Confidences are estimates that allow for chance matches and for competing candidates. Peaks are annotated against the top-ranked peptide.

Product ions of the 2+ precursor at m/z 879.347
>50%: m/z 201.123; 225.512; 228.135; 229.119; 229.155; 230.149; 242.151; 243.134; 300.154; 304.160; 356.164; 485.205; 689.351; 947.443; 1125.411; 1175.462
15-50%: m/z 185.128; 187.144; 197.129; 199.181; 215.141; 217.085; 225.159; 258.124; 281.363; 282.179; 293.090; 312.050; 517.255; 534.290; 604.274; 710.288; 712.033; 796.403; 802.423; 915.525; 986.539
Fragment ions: 517.26 [y5+], 710.29 [b6+]
Shortlist:
1) RSGM(ox)DFDDEDGEGPSK [possible, 60%]
Precursor neutral mass: 1756.679 Da

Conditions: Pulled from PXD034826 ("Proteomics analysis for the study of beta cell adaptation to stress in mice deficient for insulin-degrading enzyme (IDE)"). In terms of species, the sample is from Mus musculus. Sample conditions: strain: NOD; material: pancreatic islets. enzyme=trypsin. MS used: timsTOF. Fragments with a clear isotope pattern were recalculated as singly charged ions.